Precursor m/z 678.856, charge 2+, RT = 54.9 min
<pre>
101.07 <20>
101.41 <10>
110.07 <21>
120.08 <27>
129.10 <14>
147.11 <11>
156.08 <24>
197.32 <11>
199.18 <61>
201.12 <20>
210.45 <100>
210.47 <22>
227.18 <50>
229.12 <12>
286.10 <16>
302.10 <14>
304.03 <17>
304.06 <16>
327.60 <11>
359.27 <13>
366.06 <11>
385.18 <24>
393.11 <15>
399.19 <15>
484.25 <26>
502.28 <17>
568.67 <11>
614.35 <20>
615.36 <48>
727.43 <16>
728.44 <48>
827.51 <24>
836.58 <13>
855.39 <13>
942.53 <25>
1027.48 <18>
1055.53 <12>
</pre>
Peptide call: LDDADVLLQQAR
Posterior probability: 0.90
Modifications: none | Formula: C57H97N17O21 | Calculated monoisotopic mass: 1355.7045 Da | Intensity explained: 27% | Bond coverage: 6 of 11 | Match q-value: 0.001 | Protein: Signal recognition particle subunit SRP72 (TGME49_275802, S8GJ89) | Residues: 218-229 | Neutral mass: 1355.697 Da | Residues the ladder does not order: L1-D2, D3-A4, Q9-R12
Assigned peaks:
ion	m/z
y5	615.36
y6	728.44
y8	942.53
y7	827.51
immonium Q	101.07
a2	201.12
y4	502.28
DDA internal	302.10
b2	229.12

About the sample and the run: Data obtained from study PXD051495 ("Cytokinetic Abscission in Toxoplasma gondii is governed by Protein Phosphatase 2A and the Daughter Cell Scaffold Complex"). The biological source of the sample is Toxoplasma gondii. The study characterizes a predicted protein phosphatase 2A complex (PP2A-2) and Daughter Cell Scaffold proteins needed for cytokinetic abscission in Toxoplasma gondii tachyzoites. Co-immunoprecipitation of epitope-tagged PP2A-A2 (myc) and PP2A-C2 (Ty) from conditional knockdown strains, with the parental DiCre strain as control, was analysed by mass spectrometry to find interacting partners, in one biological replicate; the soluble input fraction was also analysed. Digestion protease: trypsin. These spectra were measured on Q Exactive HF.